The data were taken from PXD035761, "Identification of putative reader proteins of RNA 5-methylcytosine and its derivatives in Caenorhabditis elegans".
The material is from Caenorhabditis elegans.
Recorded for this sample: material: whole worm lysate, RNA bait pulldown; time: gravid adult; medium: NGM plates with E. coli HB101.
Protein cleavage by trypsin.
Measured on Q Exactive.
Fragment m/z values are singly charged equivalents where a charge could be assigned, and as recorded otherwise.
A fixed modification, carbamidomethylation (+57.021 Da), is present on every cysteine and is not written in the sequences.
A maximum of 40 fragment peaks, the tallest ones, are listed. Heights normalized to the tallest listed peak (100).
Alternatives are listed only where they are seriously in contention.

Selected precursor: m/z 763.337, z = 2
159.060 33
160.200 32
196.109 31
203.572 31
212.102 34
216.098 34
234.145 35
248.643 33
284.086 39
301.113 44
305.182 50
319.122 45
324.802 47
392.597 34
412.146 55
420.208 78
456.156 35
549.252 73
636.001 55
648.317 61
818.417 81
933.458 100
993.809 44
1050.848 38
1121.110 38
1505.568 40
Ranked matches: {"EGDQYDGIVEN[Deamidated]ASK": 0.99}
Molecular formula: C63H96N16O28 | Calculated mass: 1524.6580 Da | Share of listed intensity explained: 51% | Bond coverage: 7 of 13 | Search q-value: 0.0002 | Protein's organism: Caenorhabditis elegans | Order not shown by the fragments: E1-Y5, G7-I8, S13-K14
Fragment annotation:
- 234.145: y2
- 305.182: y3
- 420.208: y4
- 549.252: y5
- 648.317: y6
- 818.417: y8
- 933.458: y9
- 284.086: b3-H2O
- 412.146: b4-H2O
- 301.113: int GDQ